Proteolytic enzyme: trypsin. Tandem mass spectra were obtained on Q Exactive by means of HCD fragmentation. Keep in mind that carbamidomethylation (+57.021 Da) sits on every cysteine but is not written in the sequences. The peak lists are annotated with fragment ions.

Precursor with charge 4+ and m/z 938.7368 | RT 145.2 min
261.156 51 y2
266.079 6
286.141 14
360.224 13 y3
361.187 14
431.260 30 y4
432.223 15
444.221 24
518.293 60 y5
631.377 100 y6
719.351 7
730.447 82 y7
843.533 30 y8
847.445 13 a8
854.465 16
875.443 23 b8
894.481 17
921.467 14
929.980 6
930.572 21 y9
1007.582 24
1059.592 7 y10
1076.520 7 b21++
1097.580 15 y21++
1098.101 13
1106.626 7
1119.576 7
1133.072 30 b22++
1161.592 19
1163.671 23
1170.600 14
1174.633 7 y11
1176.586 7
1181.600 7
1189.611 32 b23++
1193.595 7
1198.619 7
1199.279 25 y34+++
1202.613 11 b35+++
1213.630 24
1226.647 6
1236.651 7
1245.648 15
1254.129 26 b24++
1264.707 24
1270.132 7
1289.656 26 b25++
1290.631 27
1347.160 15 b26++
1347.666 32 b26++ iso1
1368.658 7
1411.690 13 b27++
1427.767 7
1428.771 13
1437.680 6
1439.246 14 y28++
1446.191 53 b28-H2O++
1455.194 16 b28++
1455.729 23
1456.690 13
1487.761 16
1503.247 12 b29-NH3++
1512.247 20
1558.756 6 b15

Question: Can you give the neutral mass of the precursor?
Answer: The calculation (m/z − 1.00728) × 4 returns 3750.918 Da.

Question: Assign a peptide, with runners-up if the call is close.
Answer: {"GVSSFFLHPGESLEAGVQTAHILEADESLVLSAVNK": 0.99}

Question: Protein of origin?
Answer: Major vault protein (NEMVEDRAFT_v1g238247, A7RH80), residues 316 to 351.

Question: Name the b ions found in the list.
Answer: b8, b15, b21, b22, b23, b24, b25, b26, b27, b28 and b35.